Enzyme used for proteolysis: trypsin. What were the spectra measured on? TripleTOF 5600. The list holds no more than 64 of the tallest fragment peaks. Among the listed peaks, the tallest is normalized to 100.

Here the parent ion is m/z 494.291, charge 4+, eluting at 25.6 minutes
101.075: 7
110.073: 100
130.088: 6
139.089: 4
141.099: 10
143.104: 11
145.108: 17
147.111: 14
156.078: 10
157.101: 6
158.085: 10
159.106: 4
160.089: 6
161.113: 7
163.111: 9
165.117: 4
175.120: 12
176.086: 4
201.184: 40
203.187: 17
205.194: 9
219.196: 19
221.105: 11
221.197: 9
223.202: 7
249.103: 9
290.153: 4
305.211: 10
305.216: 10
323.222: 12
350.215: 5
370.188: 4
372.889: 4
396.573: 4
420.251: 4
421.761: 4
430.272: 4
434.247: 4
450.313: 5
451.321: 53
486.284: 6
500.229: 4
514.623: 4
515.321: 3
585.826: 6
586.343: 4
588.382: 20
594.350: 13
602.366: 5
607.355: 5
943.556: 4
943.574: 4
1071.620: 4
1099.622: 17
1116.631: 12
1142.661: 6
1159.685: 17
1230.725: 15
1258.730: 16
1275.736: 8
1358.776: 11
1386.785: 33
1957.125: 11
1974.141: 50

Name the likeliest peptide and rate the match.
[+304.2054]-RRLEEQAAQHK[+304.2054], very high, 99%

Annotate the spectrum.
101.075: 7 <n/a>
110.073: 100 <imm(H)>
130.088: 6 <n/a>
139.089: 4 <n/a>
141.099: 10 <n/a>
143.104: 11 <n/a>
145.108: 17 <n/a>
147.111: 14 <n/a>
156.078: 10 <n/a>
157.101: 6 <n/a>
158.085: 10 <n/a>
159.106: 4 <n/a>
160.089: 6 <n/a>
161.113: 7 <n/a>
163.111: 9 <n/a>
165.117: 4 <n/a>
175.120: 12 <n/a>
176.086: 4 <n/a>
201.184: 40 <n/a>
203.187: 17 <n/a>
205.194: 9 <n/a>
219.196: 19 <n/a>
221.105: 11 <n/a>
221.197: 9 <n/a>
223.202: 7 <n/a>
249.103: 9 <n/a>
290.153: 4 <n/a>
305.211: 10 <n/a>
305.216: 10 <whole tag>
323.222: 12 <n/a>
350.215: 5 <y3-NH3++>
370.188: 4 <n/a>
372.889: 4 <b6+++>
396.573: 4 <b7+++>
420.251: 4 <b8+++>
421.761: 4 <b4-NH3++>
430.272: 4 <b4++>
434.247: 4 <n/a>
450.313: 5 <n/a>
451.321: 53 <y1>
486.284: 6 <b5-NH3++>
500.229: 4 <n/a>
514.623: 4 <n/a>
515.321: 3 <n/a>
585.826: 6 <b7-NH3++>
586.343: 4 <n/a>
588.382: 20 <y2>
594.350: 13 <b7++>
602.366: 5 <n/a>
607.355: 5 <n/a>
943.556: 4 <n/a>
943.574: 4 <n/a>
1071.620: 4 <n/a>
1099.622: 17 <b6-NH3>
1116.631: 12 <n/a>
1142.661: 6 <n/a>
1159.685: 17 <n/a>
1230.725: 15 <a8>
1258.730: 16 <b8>
1275.736: 8 <n/a>
1358.776: 11 <n/a>
1386.785: 33 <b9>
1957.125: 11 <n/a>
1974.141: 50 <n/a>

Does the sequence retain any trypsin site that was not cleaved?
Yes; the enzyme missed 2, after R1 and R2.

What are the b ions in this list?
b4, b6, b7, b8 and b9.

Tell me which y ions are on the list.
y1 and y2.